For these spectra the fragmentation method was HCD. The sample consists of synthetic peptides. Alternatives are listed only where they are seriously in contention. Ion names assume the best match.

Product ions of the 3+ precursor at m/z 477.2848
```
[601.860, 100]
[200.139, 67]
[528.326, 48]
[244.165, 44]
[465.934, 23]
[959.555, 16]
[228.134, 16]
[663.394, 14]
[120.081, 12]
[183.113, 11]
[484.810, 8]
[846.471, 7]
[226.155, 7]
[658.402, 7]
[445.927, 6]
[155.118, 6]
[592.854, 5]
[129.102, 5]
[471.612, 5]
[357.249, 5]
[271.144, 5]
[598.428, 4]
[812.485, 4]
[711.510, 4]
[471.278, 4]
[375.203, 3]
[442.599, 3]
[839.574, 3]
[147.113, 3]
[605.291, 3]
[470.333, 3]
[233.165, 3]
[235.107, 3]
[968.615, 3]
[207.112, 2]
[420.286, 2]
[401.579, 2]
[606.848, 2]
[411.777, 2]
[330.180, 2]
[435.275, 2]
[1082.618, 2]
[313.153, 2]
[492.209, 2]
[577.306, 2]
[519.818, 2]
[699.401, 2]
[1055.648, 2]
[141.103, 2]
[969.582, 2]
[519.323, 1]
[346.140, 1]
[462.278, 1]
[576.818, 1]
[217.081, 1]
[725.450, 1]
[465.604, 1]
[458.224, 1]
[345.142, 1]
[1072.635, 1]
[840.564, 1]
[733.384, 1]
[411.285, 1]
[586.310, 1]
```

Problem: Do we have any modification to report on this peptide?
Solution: Negative.

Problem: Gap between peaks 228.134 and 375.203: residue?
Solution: Gap: 147.069 | Match: phenylalanine (F) | Residue mass: 147.068

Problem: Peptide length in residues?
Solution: Length: 12 residues.

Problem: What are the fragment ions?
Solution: y1 +K (147.113), y2 +P (244.165), y3 +I (357.249), y4 +I (470.333), y5 +K (598.428), y6 +L (711.510), y7 +Q (839.574), y7(2+) (420.286), y8 +E (968.615), y8(2+) (484.810), y9 +S (1055.648), y9(2+) (528.326), y10(2+) +F (601.860), y10(3+) (401.579), y11(2+) +L (658.402), b2 +NL (228.134), b3 +F (375.203), y1-18 (129.102), y2-18 (226.155), y7-17(2+) (411.777), y9-18(2+) (519.323), y9-17(2+) (519.818), y10-18(2+) (592.854), a2 (200.139), precursor-18(3+) (471.278), precursor-17(3+) (471.612), internal FS-28 (207.112), internal SE (217.081), internal FS (235.107), internal SEQ (345.142), internal SEQL (458.224), internal FSEQ (492.209), F immonium (120.081)

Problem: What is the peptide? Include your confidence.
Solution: NLFSEQLKIIPK
Reliability: 0.99